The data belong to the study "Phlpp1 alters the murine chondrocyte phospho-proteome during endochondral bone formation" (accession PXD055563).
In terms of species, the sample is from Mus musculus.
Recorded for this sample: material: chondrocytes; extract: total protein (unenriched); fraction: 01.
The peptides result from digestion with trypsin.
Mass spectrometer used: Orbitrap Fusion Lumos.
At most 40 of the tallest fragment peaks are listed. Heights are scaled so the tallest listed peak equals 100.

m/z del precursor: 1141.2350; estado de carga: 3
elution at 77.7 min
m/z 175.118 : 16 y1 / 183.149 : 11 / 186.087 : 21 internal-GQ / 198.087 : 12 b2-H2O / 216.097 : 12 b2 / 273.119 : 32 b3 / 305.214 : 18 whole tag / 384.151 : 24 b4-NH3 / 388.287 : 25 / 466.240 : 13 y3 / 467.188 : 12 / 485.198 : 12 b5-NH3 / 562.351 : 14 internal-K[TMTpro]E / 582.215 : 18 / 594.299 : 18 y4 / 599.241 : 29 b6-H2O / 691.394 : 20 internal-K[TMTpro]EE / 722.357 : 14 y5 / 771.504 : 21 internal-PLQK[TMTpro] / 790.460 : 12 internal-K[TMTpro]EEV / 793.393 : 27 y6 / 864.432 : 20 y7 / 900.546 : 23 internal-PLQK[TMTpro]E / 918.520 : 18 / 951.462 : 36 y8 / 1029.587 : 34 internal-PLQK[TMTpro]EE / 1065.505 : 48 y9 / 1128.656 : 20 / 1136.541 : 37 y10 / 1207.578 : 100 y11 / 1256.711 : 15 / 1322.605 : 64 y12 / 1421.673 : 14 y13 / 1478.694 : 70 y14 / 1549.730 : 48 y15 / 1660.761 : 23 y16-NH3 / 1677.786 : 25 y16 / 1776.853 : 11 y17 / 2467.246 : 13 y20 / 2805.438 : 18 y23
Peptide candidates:
1. QSGQTDPLQK[TMTpro]EEVQAGVDAANSAAQQYQR: 99%
Modifications: a TMTpro tag on K10
Theoretical neutral mass: 3420.6830 Da
Mass error: +0.0 ppm
Share of listed intensity explained: 88%
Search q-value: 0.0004
Residues whose order the peaks leave open: Q1-S2, Q4-D6, P7-Q9, K10-E12, Y27-Q28